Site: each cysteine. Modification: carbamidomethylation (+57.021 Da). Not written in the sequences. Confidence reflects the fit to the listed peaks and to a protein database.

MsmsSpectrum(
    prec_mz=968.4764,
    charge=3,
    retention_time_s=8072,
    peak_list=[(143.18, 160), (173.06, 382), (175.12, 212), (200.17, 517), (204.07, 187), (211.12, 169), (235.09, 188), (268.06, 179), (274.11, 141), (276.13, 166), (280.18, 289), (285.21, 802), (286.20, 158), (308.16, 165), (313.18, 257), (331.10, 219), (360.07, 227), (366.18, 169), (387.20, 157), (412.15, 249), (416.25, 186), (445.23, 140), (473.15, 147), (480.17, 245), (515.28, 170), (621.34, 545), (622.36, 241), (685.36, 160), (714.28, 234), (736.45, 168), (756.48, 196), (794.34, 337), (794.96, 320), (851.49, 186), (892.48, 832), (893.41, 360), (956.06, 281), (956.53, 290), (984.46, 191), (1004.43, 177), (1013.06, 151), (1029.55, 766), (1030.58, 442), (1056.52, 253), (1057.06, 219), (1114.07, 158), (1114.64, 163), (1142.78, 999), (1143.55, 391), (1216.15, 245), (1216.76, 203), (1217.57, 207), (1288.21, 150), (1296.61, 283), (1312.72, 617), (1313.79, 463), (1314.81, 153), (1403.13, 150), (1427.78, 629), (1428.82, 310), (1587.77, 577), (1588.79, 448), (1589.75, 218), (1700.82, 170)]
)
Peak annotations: y22^2 1142.78; y8 892.48; a4 285.21; y9 1029.55; y13 1427.78; y12 1312.72; y14 1587.77; y5 621.34; b3 200.17; y12 13C 1313.79; y14 13C 1588.79; y9 13C 1030.58; y8 13C 893.41; y14^2 794.34; y13 13C 1428.82; y24^2 1296.61; y17^2 956.06; b4 313.18; y20^2 1056.52; y23^2 1216.15; y5 13C 622.36; y13^2 714.28; y1 175.12; y18^2 984.46; y9^2 515.28; y15 1700.82; y6 736.45; b2 143.18; y21^2 1114.07; y3 387.20; y19^2 1013.06; b5 473.15; a5 445.23
Candidate sequences:
  AAGICFGDSGGPLICN(deam)GILHGVDSFVIR (favoured, 80%)
Precursor neutral mass: 2902.407 Da

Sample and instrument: Taxon: Mus musculus. Digestion enzyme: trypsin. Expect fragment mass errors of up to 0.5 m/z.